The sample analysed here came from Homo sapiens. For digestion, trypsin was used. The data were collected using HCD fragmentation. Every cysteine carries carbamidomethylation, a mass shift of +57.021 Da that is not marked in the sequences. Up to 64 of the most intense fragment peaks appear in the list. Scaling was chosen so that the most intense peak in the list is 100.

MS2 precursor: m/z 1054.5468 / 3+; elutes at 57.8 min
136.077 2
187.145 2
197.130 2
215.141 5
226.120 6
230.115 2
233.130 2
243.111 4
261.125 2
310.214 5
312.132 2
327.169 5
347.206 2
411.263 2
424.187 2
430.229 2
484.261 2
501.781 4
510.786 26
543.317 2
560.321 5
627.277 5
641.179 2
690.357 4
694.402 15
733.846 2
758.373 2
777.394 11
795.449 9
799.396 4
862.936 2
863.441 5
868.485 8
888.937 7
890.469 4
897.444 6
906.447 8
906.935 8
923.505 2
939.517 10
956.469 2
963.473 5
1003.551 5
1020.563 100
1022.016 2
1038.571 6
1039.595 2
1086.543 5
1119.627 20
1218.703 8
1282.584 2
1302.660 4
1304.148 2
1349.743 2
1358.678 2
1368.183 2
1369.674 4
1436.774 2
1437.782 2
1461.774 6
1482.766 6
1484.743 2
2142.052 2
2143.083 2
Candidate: LTITQFMNHPWINQSMVVPQTPLHTAR isolated at M+1
Estimated confidence: 0.75
Other candidates: LTITQFMNHPWIN(deam)QSMVVPQTPLHTAR (0.15); none of these (0.10)
From protein: MAP kinase-activated protein kinase 3 (MAPKAPK3, Q16644) | Precursor neutral mass: 3160.619 Da (M+1 peak)
Fragment annotation for the leading candidate: 1020.563 = y9, 510.786 = y9++, 1119.627 = y10, 694.402 = y6, 795.449 = y7, 1218.703 = y11, 906.447 = b15++, 897.444 = b15-H2O++, 226.120 = int. PQ, 1482.766 = b12, 1086.543 = b9, 327.169 = int. PQT, 863.441 = b14++ isotope, 560.321 = y10++, 310.214 = b3-H2O, 215.141 = b2, 1369.674 = b11, 501.781 = y9-H2O++, 243.111 = int. NQ, 1302.660 = y22++, 1437.782 = y13 isotope, 347.206 = y3, 1349.743 = y12, 923.505 = y8, 1484.743 = b26-H2O++, 187.145 = a2, 862.936 = b14++, 197.130 = b2-H2O, 1436.774 = y13, 230.115 = int. TQ, 484.261 = y4, 411.263 = b4-H2O